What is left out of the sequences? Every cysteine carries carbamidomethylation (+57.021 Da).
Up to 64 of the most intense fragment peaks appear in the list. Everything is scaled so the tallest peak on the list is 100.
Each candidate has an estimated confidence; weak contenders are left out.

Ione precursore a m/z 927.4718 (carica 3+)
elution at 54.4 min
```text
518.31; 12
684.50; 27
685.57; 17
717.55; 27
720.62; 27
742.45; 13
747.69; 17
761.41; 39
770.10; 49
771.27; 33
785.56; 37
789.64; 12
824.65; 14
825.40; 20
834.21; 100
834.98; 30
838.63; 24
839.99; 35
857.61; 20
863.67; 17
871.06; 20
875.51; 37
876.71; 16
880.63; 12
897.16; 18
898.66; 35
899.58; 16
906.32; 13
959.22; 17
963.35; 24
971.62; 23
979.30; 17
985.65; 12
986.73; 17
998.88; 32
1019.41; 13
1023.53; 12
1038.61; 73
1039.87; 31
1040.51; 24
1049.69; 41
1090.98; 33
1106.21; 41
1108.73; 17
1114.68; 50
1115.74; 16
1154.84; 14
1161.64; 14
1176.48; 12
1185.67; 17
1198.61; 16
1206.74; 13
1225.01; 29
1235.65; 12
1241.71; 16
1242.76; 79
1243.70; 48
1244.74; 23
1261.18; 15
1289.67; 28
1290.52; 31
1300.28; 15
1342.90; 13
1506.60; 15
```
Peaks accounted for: y7 (717.55), y9 (875.51), y10 (1038.61), y11 (1185.67), y12 (1242.76), y17^2 (834.21), y18^2 (898.66), y19^2 (963.35), y20^2 (998.88), b6 (684.50), b9 (985.65), b10 (1114.68), b14^2 (720.62), b15^2 (770.10), b8-H2O (838.63), b16-H2O^2 (789.64), b7 or y16^2 (785.56), b10+i (1115.74), y12+i (1243.70)
Potential peptides:
#1 KESLLLTAEEPGGNVGFYSADGDLLGK (confidence 0.99)
Modified residues: none
Molecular formula: C123H194N30O43
Share of listed intensity explained: 44%
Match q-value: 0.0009
Protein match: Leucine-binding protein domain-containing protein (ACA1_109120, L8GCL7)
Species: Acanthamoeba castellanii
Neutral mass: 2779.394 Da
Order not shown by the fragments: K1-L6, P11-N14, S19-A20, D21-K27

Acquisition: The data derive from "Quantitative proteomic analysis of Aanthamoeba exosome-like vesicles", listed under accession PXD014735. Species sampled: Acanthamoeba castellanii. Sample conditions: strain: ATCC 30010; material: extracellular vesicles from culture supernatant; medium: PYG medium (proteose peptone yeast extract glucose); extract: exosome-like vesicle protein, trypsin digest, desalted. The proteins underwent trypsin digestion. How were the spectra acquired? On LTQ Orbitrap, using CID. Fragment m/z values are accurate only to about 0.5.